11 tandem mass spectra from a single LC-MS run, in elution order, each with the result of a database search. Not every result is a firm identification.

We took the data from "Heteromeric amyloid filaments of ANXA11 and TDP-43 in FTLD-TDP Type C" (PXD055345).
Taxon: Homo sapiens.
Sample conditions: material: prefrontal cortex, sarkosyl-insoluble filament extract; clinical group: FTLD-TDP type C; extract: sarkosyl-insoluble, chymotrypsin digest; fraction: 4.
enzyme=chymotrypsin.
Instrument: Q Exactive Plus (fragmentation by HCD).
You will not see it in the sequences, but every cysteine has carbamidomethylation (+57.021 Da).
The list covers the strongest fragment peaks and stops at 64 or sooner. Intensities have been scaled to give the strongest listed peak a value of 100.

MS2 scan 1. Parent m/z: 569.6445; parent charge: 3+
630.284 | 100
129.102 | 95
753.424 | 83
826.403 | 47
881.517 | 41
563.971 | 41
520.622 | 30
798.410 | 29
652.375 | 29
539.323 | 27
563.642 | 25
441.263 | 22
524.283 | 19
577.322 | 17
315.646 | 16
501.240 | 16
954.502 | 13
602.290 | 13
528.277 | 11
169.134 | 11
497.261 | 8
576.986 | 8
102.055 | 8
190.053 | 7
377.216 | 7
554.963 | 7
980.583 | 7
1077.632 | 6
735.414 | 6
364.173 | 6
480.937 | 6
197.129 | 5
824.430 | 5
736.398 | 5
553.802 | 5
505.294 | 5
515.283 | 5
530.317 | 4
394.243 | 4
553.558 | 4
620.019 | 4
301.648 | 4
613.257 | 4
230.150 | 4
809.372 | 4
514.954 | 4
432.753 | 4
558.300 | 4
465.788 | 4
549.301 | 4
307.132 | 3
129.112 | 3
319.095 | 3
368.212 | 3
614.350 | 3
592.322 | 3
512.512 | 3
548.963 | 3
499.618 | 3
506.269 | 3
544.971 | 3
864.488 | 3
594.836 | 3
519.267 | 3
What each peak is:
y4 524.28
y5 652.38
y6 753.42
y6 2+ 377.22
y7 881.52
y7 2+ 441.26
y8 980.58
y9 1077.63
y9 2+ 539.32
b4 501.24
b5 630.28
b5 2+ 315.65
b6 2+ 364.17
b7 826.40
b8 954.50
b9 2+ 528.28
b10 2+ 592.32
y4-H2O 506.27
y6-H2O 735.41
y6-NH3 736.40
y6-H2O 2+ 368.21
y7-NH3 864.49
y7-NH3 2+ 432.75
y9-H2O 2+ 530.32
y10-H2O 2+ 594.84
b5-NH3 613.26
b5-NH3 2+ 307.13
b7-NH3 809.37
b9-H2O 2+ 519.27
a1 129.11
a5 602.29
a7 798.41
precursor-H2O 3+ 563.64
precursor-NH3 3+ 563.97
internal PV-CO 169.13
internal PV 197.13
internal KT 230.15
imm. E 102.06
Peptide call: RETNEPVKTKTRTF (almost certain)
Bonds covered: 7 of 13; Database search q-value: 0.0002; Protein: X-ray repair cross-complementing protein 6 (XRCC6, P12956); Protein's organism: Homo sapiens; Neutral mass: 1705.912 Da

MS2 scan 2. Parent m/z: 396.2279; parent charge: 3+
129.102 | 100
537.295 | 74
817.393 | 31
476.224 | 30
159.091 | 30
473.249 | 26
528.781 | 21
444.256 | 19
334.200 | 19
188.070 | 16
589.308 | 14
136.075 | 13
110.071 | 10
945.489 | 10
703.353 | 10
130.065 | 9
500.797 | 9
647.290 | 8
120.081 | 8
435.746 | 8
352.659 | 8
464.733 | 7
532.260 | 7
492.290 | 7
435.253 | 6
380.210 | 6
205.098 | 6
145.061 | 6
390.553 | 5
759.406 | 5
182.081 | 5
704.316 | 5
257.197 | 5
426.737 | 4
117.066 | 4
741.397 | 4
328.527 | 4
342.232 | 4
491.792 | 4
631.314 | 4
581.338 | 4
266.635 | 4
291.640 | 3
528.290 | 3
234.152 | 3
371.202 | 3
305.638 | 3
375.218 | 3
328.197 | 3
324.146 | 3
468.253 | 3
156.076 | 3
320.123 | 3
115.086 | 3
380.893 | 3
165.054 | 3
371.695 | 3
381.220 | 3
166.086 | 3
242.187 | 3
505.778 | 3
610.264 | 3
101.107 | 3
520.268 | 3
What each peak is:
y1 205.10
y2 320.12
y3 476.22
y4 589.31
y5 703.35
y6 817.39
y7 945.49
y7 2+ 473.25
y8 2+ 537.30
b2 242.19
b8 2+ 491.79
y7-NH3 2+ 464.73
y8-H2O 2+ 528.29
y8-NH3 2+ 528.78
b4-NH3 2+ 234.15
b5-NH3 581.34
precursor-NH3 3+ 390.55
internal KK 257.20
imm. K 101.11
imm. W 159.09
Peptide call: LKKNNLRDW (almost certain)
Bonds covered: 8 of 8; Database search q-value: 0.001; Neutral mass: 1185.662 Da

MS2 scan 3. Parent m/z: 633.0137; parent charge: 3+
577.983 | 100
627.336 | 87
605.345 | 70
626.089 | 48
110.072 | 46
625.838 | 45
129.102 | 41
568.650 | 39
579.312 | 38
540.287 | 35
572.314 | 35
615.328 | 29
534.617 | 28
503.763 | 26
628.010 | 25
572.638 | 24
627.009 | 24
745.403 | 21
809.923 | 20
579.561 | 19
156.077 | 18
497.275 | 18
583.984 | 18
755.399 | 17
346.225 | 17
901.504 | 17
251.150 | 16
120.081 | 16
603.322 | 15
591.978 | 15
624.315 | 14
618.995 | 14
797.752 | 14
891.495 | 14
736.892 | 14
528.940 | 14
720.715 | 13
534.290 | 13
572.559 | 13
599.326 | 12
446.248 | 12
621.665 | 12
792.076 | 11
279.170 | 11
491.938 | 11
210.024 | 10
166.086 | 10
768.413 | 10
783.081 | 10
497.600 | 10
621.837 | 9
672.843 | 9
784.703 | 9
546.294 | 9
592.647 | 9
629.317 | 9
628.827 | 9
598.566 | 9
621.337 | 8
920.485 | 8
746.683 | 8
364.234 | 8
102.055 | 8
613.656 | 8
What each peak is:
y1 166.09
y2 279.17
y13 3+ 528.94
b7 891.50
b7 2+ 446.25
b8 2+ 503.76
b12 2+ 745.40
b13 2+ 809.92
b11-NH3 2+ 672.84
b12-NH3 2+ 736.89
precursor-H2O 3+ 627.01
precursor-NH3 3+ 627.34
imm. E 102.06
imm. H 110.07
imm. F 120.08
Peptide call: RRLQAEHDRQAKELF (more likely than not)
Neutral mass: 1896.019 Da

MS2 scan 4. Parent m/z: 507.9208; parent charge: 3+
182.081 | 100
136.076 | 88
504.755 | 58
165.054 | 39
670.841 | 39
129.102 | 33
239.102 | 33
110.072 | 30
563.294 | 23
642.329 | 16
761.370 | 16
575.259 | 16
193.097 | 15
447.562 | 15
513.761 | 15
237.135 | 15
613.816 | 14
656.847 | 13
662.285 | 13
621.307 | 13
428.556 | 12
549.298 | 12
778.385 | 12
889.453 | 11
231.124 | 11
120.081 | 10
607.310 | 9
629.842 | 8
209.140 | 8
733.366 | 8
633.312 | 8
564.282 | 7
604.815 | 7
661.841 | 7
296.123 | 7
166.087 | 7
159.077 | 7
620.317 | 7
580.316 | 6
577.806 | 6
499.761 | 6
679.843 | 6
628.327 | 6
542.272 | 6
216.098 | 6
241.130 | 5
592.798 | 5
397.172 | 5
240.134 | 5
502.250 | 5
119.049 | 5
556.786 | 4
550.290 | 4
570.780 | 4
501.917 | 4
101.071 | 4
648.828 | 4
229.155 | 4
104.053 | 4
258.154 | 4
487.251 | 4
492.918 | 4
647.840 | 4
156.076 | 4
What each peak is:
y1 182.08
y2 239.10
y3 296.12
y4 397.17
b2 258.15
b5 575.26
b6 662.29
b8 889.45
b9 2+ 513.76
b10 2+ 563.29
b11 2+ 613.82
b12 2+ 642.33
b13 2+ 670.84
b2-NH3 241.13
b9-H2O 2+ 504.76
b11-H2O 2+ 604.82
precursor-H2O 3+ 501.92
precursor-NH3 3+ 502.25
internal TG 159.08
internal HV-CO 209.14
internal TGG 216.10
internal HV 237.14
imm. M 104.05
imm. H 110.07
imm. Y 136.08
Peptide call: TRMGESVKHVTGGY (almost certain)
Bonds covered: 9 of 13; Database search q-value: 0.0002; Protein: Sorting nexin-30 (SNX30, Q5VWJ9); Protein's organism: Homo sapiens; Neutral mass: 1520.741 Da

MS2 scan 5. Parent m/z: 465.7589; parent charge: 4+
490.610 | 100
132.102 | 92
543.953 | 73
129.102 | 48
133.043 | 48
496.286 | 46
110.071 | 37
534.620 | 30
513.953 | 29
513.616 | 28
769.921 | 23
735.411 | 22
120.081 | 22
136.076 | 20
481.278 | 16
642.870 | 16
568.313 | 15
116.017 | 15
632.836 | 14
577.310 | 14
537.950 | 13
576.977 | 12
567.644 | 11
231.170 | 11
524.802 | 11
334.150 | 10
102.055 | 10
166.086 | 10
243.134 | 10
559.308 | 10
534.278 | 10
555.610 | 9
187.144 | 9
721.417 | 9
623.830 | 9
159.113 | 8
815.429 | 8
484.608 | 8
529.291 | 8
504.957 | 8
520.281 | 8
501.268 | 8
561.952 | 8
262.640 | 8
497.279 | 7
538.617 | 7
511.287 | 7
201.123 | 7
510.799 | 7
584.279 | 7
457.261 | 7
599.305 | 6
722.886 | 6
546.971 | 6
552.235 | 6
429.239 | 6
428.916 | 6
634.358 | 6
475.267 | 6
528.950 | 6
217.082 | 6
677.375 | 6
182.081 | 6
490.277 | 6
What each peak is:
y1 132.10
y2 231.17
b11 2+ 642.87
b11 3+ 428.92
b14 2+ 735.41
b14 3+ 490.61
b15 2+ 815.43
b15 3+ 543.95
b16 3+ 576.98
b11-NH3 2+ 634.36
imm. E 102.06
imm. C(cam) 133.04
b16 3+ isotope 577.31
Peptide call: SRRAEEKIKSVGGACVL (highly likely)
Bonds covered: 4 of 16; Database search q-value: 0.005; Protein: Large ribosomal subunit protein uL15 (RPL27A, P46776); Protein's organism: Homo sapiens; Neutral mass: 1859.006 Da

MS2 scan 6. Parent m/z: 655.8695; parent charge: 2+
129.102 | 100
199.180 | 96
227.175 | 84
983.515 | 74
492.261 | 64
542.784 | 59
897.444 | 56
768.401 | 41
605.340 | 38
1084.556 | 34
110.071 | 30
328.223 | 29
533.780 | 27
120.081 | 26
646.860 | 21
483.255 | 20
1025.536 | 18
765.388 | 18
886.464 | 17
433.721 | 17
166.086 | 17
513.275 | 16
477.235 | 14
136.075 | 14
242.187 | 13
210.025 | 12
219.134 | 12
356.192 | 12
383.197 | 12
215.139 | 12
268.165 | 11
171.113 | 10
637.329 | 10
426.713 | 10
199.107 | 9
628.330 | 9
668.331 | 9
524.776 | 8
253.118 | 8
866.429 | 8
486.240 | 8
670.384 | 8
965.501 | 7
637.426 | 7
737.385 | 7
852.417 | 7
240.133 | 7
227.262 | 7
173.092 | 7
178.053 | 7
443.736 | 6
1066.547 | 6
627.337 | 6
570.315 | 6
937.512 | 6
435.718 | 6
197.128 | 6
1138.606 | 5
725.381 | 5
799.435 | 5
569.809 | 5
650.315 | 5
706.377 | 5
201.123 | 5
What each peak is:
y2 219.13
y3 356.19
y6 670.38
y7 799.44
y8 886.46
y8 2+ 443.74
y9 983.52
y9 2+ 492.26
y10 1084.56
y10 2+ 542.78
b2 227.18
b3 328.22
y2-H2O 201.12
y9-H2O 965.50
y9-H2O 2+ 483.26
y10-H2O 1066.55
y10-H2O 2+ 533.78
a2 199.18
precursor-H2O 2+ 646.86
internal TP-CO 171.11
internal IT-H2O 197.13
internal TP 199.11
internal IT 215.14
internal PSEKSV 628.33
imm. H 110.07
Peptide call: LITPSEKSVHSL (almost certain)
Bonds covered: 7 of 11; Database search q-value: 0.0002; Protein: Syntaxin-binding protein 1 (STXBP1, P61764); Protein's organism: Homo sapiens; Neutral mass: 1309.724 Da

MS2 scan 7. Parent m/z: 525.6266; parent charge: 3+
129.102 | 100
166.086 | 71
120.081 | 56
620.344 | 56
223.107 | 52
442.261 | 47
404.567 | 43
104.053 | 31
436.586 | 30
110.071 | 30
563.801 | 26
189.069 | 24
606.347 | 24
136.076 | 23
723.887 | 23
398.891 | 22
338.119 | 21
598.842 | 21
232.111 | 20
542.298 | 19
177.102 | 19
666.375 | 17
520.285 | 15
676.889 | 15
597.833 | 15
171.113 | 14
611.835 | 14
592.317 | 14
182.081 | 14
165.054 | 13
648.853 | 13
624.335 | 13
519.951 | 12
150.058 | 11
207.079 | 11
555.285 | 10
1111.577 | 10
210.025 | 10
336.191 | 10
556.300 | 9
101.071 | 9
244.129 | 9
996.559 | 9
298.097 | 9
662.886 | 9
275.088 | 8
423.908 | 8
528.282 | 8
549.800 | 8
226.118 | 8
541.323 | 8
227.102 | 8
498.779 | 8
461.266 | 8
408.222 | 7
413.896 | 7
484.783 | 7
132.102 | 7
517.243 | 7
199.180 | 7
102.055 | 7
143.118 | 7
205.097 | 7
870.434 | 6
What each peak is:
y1 166.09
y2 223.11
y3 336.19
y14 2+ 666.38
y15 2+ 723.89
b2 244.13
b9 870.43
b11 2+ 528.28
b12 2+ 563.80
b13 2+ 620.34
b14 2+ 676.89
y2-H2O 205.10
b2-H2O 226.12
b2-NH3 227.10
b12-NH3 2+ 555.29
b13-NH3 2+ 611.84
precursor-NH3 3+ 519.95
imm. F 120.08
precursor-NH3 3+ isotope 520.29
Peptide call: KDSSARPAGKGAIIGF (almost certain)
Bonds covered: 8 of 15; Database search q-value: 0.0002; Protein: Alpha-tubulin N-acetyltransferase 1 (ATAT1, Q5SQI0); Protein's organism: Homo sapiens; Neutral mass: 1573.858 Da

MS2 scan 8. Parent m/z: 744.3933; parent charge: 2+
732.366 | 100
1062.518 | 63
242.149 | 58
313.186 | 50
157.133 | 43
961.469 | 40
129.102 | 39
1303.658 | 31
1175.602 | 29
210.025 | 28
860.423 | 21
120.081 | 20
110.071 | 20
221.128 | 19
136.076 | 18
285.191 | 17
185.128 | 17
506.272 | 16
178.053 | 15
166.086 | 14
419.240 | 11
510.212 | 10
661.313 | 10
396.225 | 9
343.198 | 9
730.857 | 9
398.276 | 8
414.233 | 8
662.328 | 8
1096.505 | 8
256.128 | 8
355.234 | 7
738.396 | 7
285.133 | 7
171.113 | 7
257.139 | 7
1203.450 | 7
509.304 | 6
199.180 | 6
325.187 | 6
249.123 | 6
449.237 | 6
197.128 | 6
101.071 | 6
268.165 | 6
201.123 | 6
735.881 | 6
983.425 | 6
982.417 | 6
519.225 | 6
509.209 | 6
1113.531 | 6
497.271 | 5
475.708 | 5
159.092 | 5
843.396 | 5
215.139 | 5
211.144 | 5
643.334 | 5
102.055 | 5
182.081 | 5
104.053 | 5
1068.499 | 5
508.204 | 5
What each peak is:
y1 166.09
y3 419.24
y4 506.27
y6 732.37
y7 860.42
y8 961.47
y9 1062.52
y10 1175.60
y12 1303.66
b2 185.13
b3 242.15
b4 313.19
y7-NH3 843.40
y12-H2O 2+ 643.33
b6-H2O 509.30
a2 157.13
a4 285.19
precursor-NH3 2+ 735.88
internal IG 171.11
internal LT-H2O 197.13
internal LT 215.14
internal GALT 343.20
internal IGAL 355.23
imm. Q 101.07
imm. E 102.06
imm. F 120.08
Peptide call: AIGALTTQPESPRF (almost certain)
Bonds covered: 10 of 13; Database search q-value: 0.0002; Protein: Synaptic vesicle glycoprotein 2A (SV2A, Q7L0J3); Protein's organism: Homo sapiens; Neutral mass: 1486.772 Da

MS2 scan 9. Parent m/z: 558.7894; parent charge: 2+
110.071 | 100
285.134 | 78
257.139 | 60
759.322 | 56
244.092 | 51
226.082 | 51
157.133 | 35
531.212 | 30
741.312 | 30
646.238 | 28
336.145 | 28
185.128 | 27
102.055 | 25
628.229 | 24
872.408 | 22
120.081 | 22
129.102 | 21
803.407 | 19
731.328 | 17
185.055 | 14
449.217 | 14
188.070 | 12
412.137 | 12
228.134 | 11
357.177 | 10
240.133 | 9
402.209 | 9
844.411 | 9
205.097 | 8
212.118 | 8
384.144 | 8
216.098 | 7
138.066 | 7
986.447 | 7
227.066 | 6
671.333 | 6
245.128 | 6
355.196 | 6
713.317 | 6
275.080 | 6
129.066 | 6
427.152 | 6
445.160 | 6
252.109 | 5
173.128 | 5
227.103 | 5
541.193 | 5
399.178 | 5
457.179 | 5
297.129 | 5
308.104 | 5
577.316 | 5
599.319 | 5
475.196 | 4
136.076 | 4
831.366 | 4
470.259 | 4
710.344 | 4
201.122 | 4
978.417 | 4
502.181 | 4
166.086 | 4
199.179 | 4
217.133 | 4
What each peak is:
y1 205.10
y3 449.22
y4 577.32
y6 803.41
y6 2+ 402.21
b2 185.13
a2 157.13
imm. E 102.06
imm. F 120.08
Peptide call: ALEPEKPFW (highly likely)
Bonds covered: 5 of 8; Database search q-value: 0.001; Protein: Peroxisomal succinyl-coenzyme A thioesterase (ACOT4, Q8N9L9); Protein's organism: Homo sapiens; Neutral mass: 1115.564 Da

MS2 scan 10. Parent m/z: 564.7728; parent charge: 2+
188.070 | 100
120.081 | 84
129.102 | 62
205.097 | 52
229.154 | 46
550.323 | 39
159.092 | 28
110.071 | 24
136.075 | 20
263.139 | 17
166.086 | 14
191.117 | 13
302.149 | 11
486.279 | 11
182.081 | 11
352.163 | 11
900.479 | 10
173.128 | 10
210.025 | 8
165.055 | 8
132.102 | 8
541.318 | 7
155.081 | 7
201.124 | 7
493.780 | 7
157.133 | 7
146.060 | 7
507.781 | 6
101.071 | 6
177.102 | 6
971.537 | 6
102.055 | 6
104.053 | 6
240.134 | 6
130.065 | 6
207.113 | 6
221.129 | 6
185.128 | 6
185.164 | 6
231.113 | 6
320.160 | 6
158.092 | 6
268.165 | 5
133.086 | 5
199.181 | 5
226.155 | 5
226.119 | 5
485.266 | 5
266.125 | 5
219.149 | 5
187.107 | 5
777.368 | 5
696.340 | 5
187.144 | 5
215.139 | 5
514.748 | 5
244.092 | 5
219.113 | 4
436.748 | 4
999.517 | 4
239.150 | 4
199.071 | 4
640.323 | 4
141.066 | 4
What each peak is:
y1 205.10
y2 352.16
b7 777.37
a2 201.12
imm. M 104.05
imm. F 120.08
imm. W 159.09
Peptide call: LDKMTTSFW (about even)
Neutral mass: 1127.531 Da

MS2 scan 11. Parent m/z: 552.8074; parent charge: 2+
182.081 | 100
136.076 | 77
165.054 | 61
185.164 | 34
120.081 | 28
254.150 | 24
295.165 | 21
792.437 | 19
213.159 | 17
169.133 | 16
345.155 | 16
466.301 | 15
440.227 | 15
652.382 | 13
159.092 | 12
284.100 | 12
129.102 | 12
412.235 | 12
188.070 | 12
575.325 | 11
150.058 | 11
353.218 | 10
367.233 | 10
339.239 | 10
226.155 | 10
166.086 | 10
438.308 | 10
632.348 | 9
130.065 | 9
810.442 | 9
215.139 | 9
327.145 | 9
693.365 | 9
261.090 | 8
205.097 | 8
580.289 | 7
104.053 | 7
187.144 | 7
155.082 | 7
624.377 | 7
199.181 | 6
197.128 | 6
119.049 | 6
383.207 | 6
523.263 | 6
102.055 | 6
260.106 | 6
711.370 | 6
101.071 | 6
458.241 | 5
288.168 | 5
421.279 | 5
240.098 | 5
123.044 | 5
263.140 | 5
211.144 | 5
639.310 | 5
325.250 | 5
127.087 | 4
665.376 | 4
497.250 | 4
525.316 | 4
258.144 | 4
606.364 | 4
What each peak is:
y1 182.08
y2 295.17
y5 639.31
b2 213.16
b4 367.23
b5 466.30
b6 652.38
b8 810.44
b8-H2O 792.44
a2 185.16
a4 339.24
a5 438.31
internal GP-CO 127.09
internal GP 155.08
internal PV-CO 169.13
internal TL-CO 187.14
internal PV 197.13
internal TL 215.14
internal GPV 254.15
internal WGT-H2O 327.15
internal WGT 345.16
internal PVW 383.21
internal GPVW 440.23
internal WGTL 458.24
imm. Y 136.08
imm. W 159.09
Peptide call: VLGPVWGTLY (almost certain)
Bonds covered: 6 of 9; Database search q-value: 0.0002; Protein: Translocator protein (TSPO, P30536); Protein's organism: Homo sapiens; Neutral mass: 1103.600 Da